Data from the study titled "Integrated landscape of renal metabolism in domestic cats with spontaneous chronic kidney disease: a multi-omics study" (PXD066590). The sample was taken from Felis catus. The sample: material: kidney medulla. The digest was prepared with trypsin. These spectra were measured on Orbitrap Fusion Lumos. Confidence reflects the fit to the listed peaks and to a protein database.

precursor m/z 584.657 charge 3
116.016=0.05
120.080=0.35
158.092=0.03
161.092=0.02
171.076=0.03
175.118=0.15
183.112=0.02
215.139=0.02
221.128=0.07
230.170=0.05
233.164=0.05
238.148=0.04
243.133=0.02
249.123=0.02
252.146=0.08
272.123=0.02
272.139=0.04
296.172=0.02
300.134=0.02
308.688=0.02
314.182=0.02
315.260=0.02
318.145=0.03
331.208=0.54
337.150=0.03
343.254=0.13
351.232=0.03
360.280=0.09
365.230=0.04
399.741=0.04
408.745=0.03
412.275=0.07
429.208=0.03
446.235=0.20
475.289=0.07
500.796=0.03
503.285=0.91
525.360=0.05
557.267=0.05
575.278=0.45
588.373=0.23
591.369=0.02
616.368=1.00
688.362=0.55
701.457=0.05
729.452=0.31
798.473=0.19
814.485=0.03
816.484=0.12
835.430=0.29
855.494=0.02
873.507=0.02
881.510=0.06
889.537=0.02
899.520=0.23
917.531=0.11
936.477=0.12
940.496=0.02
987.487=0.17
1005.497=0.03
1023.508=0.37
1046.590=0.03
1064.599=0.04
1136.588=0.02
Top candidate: [+229.1629]-LC[+57.0215]LISTFLEDGVR
Assignment confidence: 99%
Other possibilities: none
PTMs: a TMT 6/10/11-plex tag on the N-terminus and carbamidomethylation on C2 | Chemical formula: C75[13C]4H131N18[15N]O23S | Bond coverage: 11 of 12 | Neutral mass: 1750.949 Da
Peak labels: 616.368 -> b3 | 503.285 -> b2 | 688.362 -> y6 | 331.208 -> y3 | 575.278 -> y5 | 1023.508 -> y9 | 120.080 -> imm. F | 729.452 -> b4 | 835.430 -> y7 | 899.520 -> b6-18 | 588.373 -> a3 | 446.235 -> y4 | 798.473 -> b5-18 | 175.118 -> y1 | 343.254 -> b1 | 936.477 -> y8 | 816.484 -> b5 | 917.531 -> b6 | 475.289 -> a2 | 221.128 -> TF-28 internal | 557.267 -> y5-18 | 230.170 -> whole tag | 701.457 -> a4 | 1064.599 -> b7 | 1005.497 -> y9-18 | 429.208 -> y4-17 | 158.092 -> y1-17 | 1046.590 -> b7-18 | 315.260 -> a1 | 314.182 -> y3-17 | 889.537 -> a6 | 249.123 -> TF internal | 215.139 -> LE-28 internal | 272.123 -> DGV internal | 1136.588 -> y10 | 243.133 -> LE internal